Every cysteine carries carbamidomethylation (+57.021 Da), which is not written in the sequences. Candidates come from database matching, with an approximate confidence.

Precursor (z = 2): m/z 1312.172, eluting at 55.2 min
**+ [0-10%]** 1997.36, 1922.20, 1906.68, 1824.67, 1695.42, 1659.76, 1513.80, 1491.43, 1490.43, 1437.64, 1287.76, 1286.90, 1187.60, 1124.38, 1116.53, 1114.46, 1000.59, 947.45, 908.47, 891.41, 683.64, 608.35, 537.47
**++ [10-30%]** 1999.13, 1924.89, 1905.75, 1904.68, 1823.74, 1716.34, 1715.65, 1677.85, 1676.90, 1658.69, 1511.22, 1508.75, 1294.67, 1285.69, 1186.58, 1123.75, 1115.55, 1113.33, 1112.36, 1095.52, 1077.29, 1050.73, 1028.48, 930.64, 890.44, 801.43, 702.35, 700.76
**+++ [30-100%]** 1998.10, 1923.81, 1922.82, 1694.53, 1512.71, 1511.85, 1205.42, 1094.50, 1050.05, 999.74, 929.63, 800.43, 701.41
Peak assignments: y7 at 701.41, y8 at 800.43, y9 at 929.63, y10 at 1028.48, y11 at 1115.55, y12 at 1186.58, y13 at 1285.69, y15 at 1511.85, y16 at 1658.69, y17 at 1715.65, y20 at 1998.10, y20^2 at 999.74, y21^2 at 1050.05, y22^2 at 1123.75, y23^2 at 1205.42, b8 at 908.47, b10 at 1112.36, b13 at 1437.64, b14 at 1508.75, b16 at 1694.53, b17 at 1823.74, b18 at 1922.82, b5-H2O at 608.35, b8-H2O at 890.44, b9-H2O at 947.45, b10-H2O at 1094.50, b16-H2O at 1676.90, y7 isotope at 702.35, y8 isotope at 801.43, y9 isotope at 930.64, b10 isotope at 1113.33, y11 isotope at 1116.53, y12 isotope at 1187.60, y15 isotope at 1512.71, y16 isotope at 1659.76, b16 isotope at 1695.42, b17 isotope at 1824.67, b18 isotope at 1923.81, y20 isotope at 1999.13
First choice: TIYFTPNAGFPEVASVEVPAGQ(+0.98)SIK (90%)
Mods: deamidation on Q22
Calculated mass: 2622.3217 Da
Matched intensity: 80%
Backbone bonds with an ion: 14 of 24
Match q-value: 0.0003
Precursor neutral mass: 2622.329 Da
Order not shown by the fragments: T1-I2, P6-A8, P11-E12, P19-K25

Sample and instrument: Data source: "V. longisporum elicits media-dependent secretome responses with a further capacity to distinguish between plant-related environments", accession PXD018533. Source organism: Verticillium longisporum. Sample details: strain: Vl43; material: culture supernatant (exoproteome); medium: simulated xylem medium; time: 4 days in test medium after 4 days pre-culture. Peptides were produced with trypsin as the protease. Instrument and fragmentation method: LTQ Orbitrap Velos, CID. MS2 resolution: low (0.5 m/z tolerance).